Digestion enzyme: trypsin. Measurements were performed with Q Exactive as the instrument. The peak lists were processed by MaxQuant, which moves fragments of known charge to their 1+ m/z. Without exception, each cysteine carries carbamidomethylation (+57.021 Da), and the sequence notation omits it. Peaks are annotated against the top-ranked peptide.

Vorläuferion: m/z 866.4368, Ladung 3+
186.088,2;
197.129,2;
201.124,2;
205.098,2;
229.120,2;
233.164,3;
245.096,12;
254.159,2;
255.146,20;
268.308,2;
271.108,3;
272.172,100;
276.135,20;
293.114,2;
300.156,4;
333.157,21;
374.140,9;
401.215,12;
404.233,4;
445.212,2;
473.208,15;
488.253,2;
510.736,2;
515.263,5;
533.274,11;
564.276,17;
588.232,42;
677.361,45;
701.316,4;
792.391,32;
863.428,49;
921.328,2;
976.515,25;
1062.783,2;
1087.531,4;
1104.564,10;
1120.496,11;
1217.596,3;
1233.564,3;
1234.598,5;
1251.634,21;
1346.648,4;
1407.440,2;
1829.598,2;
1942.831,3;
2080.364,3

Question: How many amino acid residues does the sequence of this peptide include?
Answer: Number of residues: 22.

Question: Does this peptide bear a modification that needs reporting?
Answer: Yes, this peptide has oxidation on M7.

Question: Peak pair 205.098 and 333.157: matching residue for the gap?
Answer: The gap amounts to 128.059; the matching residue is glutamine (Q) at residue mass 128.059.

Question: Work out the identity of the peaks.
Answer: GQ internal at 186.09 | VT internal at 201.12 | b2 at 205.10 | EV internal at 229.12 | PM[+15.9949] internal at 245.10 | y2-NH3 at 255.15 | y2 at 272.17 | FQ internal at 276.14 | YE internal at 293.11 | LAD internal at 300.16 | b3 at 333.16 | PM[+15.9949]E internal at 374.14 | y3 at 401.22 | VTPM[+15.9949] internal at 445.21 | PM[+15.9949]EV internal at 473.21 | b5-H2O at 515.26 | b5 at 533.27 | y4 at 564.28 | PM[+15.9949]EVD internal at 588.23 | y5 at 677.36 | PM[+15.9949]EVDI internal at 701.32 | y6 at 792.39 | y7 at 863.43 | y8 at 976.52 | y9-NH3 at 1087.53 | y9 at 1104.56 | b10 at 1120.50 | b11 at 1233.56 | y10-NH3 at 1234.60 | y10 at 1251.63 | b12 at 1346.65

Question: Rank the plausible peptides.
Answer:
* FGQVTPM[+15.9949]EVDILFQLADLYEPR	firm

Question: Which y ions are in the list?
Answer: y2, y3, y4, y5, y6, y7, y8, y9 and y10.

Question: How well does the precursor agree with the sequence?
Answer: The calculated value is m/z 866.4367, and the resulting error is +0.1 ppm.

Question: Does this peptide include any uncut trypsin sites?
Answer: No missed cleavages.